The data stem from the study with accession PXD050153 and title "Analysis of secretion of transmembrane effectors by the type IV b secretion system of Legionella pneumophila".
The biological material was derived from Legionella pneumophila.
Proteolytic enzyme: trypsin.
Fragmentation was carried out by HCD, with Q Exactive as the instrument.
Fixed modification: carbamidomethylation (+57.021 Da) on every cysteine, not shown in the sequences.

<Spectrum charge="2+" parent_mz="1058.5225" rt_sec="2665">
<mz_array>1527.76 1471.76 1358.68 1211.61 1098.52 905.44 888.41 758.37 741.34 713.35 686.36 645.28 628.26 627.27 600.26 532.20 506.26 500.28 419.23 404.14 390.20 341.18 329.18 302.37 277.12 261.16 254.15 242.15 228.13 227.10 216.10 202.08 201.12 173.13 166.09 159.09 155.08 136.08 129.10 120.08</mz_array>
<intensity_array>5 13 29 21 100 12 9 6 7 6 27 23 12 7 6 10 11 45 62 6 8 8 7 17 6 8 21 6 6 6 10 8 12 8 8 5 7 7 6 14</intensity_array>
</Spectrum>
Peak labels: y5 = 500.28, y6 = 686.36, y10 = 1098.52, y11 = 1211.61, y12 = 1358.68, y13 = 1471.76, b2 = 202.08, b4 = 404.14, b5 = 532.20, b6 = 645.28, b7 = 758.37, b8 = 905.44, y1-H2O = 129.10, b6-H2O = 627.27, b6-NH3 = 628.26, b7-NH3 = 741.34, b8-NH3 = 888.41, internal-SQ = 216.10, internal-QL = 242.15, internal-IF = 261.16, internal-SQL = 329.18, imm F = 120.08, imm W = 159.09
Hits:
  NSDSQLIFIPAEDWPAGQK (confidence 99%)
Mass error: +1.5 ppm
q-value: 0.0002
Specificity: one end was not made by the enzyme